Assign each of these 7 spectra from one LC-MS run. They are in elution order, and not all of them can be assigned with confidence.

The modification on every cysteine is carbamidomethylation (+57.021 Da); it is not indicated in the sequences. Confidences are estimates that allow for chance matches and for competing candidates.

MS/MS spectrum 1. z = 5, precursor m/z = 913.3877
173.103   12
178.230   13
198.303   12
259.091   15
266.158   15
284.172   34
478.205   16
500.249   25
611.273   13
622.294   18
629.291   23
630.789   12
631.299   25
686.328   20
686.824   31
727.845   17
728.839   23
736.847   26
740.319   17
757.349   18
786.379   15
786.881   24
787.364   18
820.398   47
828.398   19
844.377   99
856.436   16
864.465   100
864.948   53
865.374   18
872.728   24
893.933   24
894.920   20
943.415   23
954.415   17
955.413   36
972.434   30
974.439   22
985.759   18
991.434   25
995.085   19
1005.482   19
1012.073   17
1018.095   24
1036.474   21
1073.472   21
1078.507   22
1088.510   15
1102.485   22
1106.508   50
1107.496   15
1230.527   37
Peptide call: RQSGLYDGQTHQTVTNCAQDRES[+79.9663]PDGSYTEEQSQESEHK (prob. 0.65); or RQSGLYDGQTHQTVTNCAQDRESPDGS[+79.9663]YTEEQSQESEHK (prob. 0.15); or something unlisted (prob. 0.20)
Neutral mass: 4561.902 Da
Fragment assignments (top candidate):
- 259.091: int EE
- 284.172: y(2)
- 478.205: y(8)-NH3^2+
- 500.249: y(4)
- 611.273: y(5)-H2O
- 622.294: b(11)^2+
- 629.291: y(5)
- 686.328: b(12)^2+
- 686.824: b(12)^2+ iso1
- 727.845: b(13)-H2O^2+
- 736.847: b(13)^2+
- 740.319: y(6)-NH3
- 757.349: y(6)
- 786.379: b(14)^2+
- 786.881: b(14)^2+ iso1
- 820.398: b(7)
- 828.398: b(15)-NH3^2+
- 844.377: y(7)
- 893.933: b(16)^2+
- 954.415: y(8)-H2O
- 955.413: y(8)-NH3
- 972.434: y(8)
- 1005.482: b(9)
- 1073.472: b(19)^2+
- 1088.510: b(10)-H2O
- 1106.508: b(10)
- 1230.527: y(10)

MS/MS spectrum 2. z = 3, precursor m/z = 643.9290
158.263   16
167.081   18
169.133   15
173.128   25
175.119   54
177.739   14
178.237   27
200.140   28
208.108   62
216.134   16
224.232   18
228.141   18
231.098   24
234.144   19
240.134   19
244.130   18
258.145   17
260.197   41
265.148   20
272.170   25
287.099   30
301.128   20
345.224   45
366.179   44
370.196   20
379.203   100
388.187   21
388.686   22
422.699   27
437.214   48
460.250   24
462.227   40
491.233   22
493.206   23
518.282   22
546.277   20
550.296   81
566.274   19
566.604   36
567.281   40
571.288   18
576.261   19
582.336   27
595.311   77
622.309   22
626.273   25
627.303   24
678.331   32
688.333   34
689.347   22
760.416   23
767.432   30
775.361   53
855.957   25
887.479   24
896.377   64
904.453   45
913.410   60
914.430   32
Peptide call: LDHALSS[+79.9663]PSS[+79.9663]PCEEIK (prob. 0.55); or LDHALSSPS[+79.9663]S[+79.9663]PCEEIK (prob. 0.10); or LDHALS[+79.9663]SPSS[+79.9663]PCEEIK (prob. 0.05); or LDHALS[+79.9663]S[+79.9663]PSSPCEEIK (prob. 0.05); or something unlisted (prob. 0.25)
Neutral mass: 1928.765 Da
Fragment assignments (top candidate):
- 260.197: y(2)
- 366.179: b(3)
- 388.187: y(6)^2+
- 422.699: y(7)-H3PO4^2+
- 437.214: b(4)
- 518.282: y(4)
- 550.296: b(5)
- 775.361: y(6)

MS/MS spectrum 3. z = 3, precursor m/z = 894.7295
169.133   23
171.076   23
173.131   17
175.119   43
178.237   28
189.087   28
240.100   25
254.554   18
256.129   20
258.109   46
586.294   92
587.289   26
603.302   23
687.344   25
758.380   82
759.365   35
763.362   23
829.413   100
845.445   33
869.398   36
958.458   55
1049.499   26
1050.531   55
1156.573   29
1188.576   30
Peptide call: TSSVVEEHFQGSAS[+79.9663]PTEAATPAAGDR (prob. 0.70); or TSSVVEEHFQGS[+79.9663]ASPTEAATPAAGDR (prob. 0.15); or something unlisted (prob. 0.15)
Neutral mass: 2681.167 Da
Fragment assignments (top candidate):
- 171.076: b(2)-H2O
- 175.119: y(1)
- 189.087: b(2)
- 258.109: b(3)-H2O
- 586.294: y(6)
- 603.302: b(6)
- 687.344: y(7)
- 758.380: y(8)
- 829.413: y(9)
- 869.398: b(8)
- 958.458: y(10)
- 1156.573: y(12)

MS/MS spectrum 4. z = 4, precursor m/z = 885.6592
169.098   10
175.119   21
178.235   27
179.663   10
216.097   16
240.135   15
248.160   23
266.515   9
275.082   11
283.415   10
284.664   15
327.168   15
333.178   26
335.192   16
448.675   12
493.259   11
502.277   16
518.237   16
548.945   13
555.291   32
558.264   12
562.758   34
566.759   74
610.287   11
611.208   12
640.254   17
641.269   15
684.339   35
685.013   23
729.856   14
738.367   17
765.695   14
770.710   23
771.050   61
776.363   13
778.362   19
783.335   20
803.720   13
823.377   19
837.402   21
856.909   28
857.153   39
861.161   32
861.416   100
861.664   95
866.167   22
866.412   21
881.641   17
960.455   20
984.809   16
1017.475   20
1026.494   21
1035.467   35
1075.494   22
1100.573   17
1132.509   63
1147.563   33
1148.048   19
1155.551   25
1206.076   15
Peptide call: RERPGS[+79.9663]TGEGDLVSLRENDMKPPDNTDSASTK (prob. 0.75); or RERPGST[+79.9663]GEGDLVSLRENDMKPPDNTDSASTK (prob. 0.15)
Neutral mass: 3538.608 Da
Fragment assignments (top candidate):
- 248.160: y(2)
- 333.178: b(6)-H3PO4^2+
- 335.192: y(3)
- 493.259: y(5)
- 518.237: y(10)^2+
- 562.758: b(11)-H3PO4^2+
- 566.759: y(11)^2+
- 640.254: int PPDNTD
- 823.377: y(8)
- 861.161: precursor-H3PO4^4+
- 861.416: precursor-H3PO4^4+ iso1
- 861.664: precursor-H3PO4^4+ iso2
- 960.455: b(17)^2+
- 1017.475: b(18)^2+
- 1035.467: y(10)
- 1132.509: y(11)

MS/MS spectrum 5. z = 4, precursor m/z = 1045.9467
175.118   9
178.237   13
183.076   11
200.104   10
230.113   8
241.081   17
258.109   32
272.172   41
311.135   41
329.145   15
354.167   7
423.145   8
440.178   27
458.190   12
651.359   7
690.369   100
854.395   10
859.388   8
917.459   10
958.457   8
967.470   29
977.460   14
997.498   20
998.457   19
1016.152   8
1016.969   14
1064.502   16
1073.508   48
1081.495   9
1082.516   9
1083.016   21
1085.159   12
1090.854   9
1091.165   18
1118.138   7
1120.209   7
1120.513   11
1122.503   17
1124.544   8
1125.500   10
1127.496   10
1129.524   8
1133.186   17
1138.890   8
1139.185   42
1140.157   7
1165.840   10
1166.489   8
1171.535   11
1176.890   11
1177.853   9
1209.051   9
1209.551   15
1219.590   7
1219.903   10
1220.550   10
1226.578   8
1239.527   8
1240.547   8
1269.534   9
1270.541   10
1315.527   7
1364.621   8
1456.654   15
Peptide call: EAQELGS[+79.9663]PEDRLQDSSDPDTGSEEEVSSRLS[+79.9663]PPHSPR (prob. 0.30); or EAQELGS[+79.9663]PEDRLQDSSDPDTGSEEEVS[+79.9663]SRLSPPHSPR (prob. 0.10); or EAQELGS[+79.9663]PEDRLQDSSDPDTGSEEEVSS[+79.9663]RLSPPHSPR (prob. 0.05); or something unlisted (prob. 0.55)
Neutral mass: 4179.758 Da
Fragment assignments (top candidate):
- 175.118: y(1)
- 183.076: b(2)-H2O
- 272.172: y(2)
- 311.135: b(3)-H2O
- 329.145: b(3)
- 440.178: b(4)-H2O
- 458.190: b(4)
- 651.359: y(12)-H3PO4^2+
- 690.369: y(6)
- 967.470: y(18)-H3PO4^2+
- 1073.508: y(20)-H3PO4^2+
- 1122.503: y(20)^2+

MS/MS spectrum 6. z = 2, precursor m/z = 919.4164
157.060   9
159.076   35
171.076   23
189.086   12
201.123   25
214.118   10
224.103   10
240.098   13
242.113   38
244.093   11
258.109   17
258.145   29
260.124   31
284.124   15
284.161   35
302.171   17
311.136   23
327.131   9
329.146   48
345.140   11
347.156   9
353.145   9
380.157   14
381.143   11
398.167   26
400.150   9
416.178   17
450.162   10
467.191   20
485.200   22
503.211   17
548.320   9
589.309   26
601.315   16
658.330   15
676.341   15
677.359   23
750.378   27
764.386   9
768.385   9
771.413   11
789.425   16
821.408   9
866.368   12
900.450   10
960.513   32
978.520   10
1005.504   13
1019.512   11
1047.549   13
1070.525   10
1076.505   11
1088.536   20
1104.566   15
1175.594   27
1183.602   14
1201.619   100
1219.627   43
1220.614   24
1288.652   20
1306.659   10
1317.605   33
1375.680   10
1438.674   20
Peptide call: SATSSSPGSPIHSLETS[+79.9663]L (prob. 0.45); or SATSSSPGSPLHSLETS[+79.9663]L (prob. 0.45); or SATSSSPGSPIHSLET[+79.9663]SL (prob. 0.05)
Neutral mass: 1836.818 Da
Fragment assignments (top candidate):
- 159.076: b(2)
- 201.123: y(2)-H3PO4
- 242.113: b(3)-H2O
- 260.124: b(3)
- 302.171: y(3)-H3PO4
- 329.146: b(4)-H2O
- 347.156: b(4)
- 400.150: y(3)
- 416.178: b(5)-H2O
- 503.211: b(6)-H2O
- 548.320: int PIHSL
- 589.309: int PGSPIH
- 677.359: int PIHSLE
- 768.385: y(7)-H3PO4
- 866.368: y(7)
- 978.520: y(9)-H3PO4
- 1076.505: y(9)
- 1219.627: y(12)-H3PO4
- 1306.659: y(13)-H3PO4
- 1317.605: y(12)
- 1438.674: b(15)

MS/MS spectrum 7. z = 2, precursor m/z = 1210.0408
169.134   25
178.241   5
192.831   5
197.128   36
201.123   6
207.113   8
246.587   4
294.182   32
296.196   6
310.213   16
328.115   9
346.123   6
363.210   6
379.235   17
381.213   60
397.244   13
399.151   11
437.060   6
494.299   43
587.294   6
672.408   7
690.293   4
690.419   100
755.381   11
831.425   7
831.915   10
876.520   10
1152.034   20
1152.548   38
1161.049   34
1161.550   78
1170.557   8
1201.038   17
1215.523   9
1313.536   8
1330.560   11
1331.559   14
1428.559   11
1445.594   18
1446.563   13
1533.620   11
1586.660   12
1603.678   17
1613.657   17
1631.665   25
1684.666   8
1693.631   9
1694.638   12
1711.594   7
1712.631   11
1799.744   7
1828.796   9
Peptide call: ESEAQDS[+79.9663]VSRGSDDSVPVISFK (prob. 0.35); or ESEAQDSVSRGS[+79.9663]DDSVPVISFK (prob. 0.30); or ESEAQDSVS[+79.9663]RGSDDSVPVISFK (prob. 0.25)
Neutral mass: 2418.067 Da
Fragment assignments (top candidate):
- 169.134: int VP-CO
- 197.128: int VP
- 201.123: int IS
- 294.182: y(2)
- 296.196: int VPV
- 310.213: int PVI
- 328.115: b(3)-H2O
- 346.123: b(3)
- 381.213: y(3)
- 397.244: int PVIS
- 399.151: b(4)-H2O
- 494.299: y(4)
- 672.408: y(6)-H2O
- 690.419: y(6)
- 831.425: y(16)-H3PO4^2+
- 876.520: y(8)
- 1161.049: precursor-H3PO4^2+
- 1161.550: precursor-H3PO4^2+ iso1
- 1201.038: precursor-H2O^2+
- 1215.523: b(12)-H3PO4
- 1330.560: b(13)-H3PO4
- 1331.559: b(13)-H3PO4 iso1
- 1631.665: b(16)-H3PO4
- 1712.631: b(16)-NH3

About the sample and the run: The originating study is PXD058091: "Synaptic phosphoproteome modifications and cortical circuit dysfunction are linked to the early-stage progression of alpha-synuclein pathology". Species: Mus musculus. Sample details: strain: C57; material: sensorimotor cortex homogenate; treatment: alpha-synuclein preformed fibrils; time: 3 months post-injection; extract: phosphopeptide enrichment (PolyMAC). Protease for the digest: trypsin. MS2 spectra: HCD, acquired on Orbitrap Fusion Lumos.